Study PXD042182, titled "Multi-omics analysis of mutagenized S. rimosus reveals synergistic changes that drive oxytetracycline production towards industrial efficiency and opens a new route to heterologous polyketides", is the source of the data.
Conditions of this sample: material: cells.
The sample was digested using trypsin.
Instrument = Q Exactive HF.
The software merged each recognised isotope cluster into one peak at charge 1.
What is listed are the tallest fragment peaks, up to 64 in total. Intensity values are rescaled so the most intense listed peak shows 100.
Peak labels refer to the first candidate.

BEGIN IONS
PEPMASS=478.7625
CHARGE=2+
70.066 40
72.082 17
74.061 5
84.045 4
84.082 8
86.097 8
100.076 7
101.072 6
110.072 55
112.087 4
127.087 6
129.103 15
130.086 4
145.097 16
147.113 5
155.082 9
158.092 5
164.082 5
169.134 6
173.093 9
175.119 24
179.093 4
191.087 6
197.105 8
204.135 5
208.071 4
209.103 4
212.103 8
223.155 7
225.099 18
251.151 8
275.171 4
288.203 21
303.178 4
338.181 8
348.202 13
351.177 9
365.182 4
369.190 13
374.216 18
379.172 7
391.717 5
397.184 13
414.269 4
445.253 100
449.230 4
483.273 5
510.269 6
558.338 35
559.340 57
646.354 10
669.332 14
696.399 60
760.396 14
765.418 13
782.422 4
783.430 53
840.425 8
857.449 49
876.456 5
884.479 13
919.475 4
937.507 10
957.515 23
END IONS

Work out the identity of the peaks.
147.113,y1+
204.135,y2+
275.171,y3+
646.354,y7+
760.396,y8+
857.449,y9+
510.269,b5+
129.103,y1-H2O+
130.086,y1-NH3+
840.425,y9-NH3+
365.182,b4-NH3+
169.134,a2+
70.066,imm(P)
72.082,imm(V)
74.061,imm(T)
84.045,imm(Q-NH3)
84.082,imm(K-NH3)
101.072,imm(Q)

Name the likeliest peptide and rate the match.
VPNAQTAAGK
Confidence in the match: 99%
Runners-up: none found

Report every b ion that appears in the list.
b5.

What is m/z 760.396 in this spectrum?
Peak m/z 760.396 -> y8+: the last 8 residues (NAQTAAGK), charge 1+.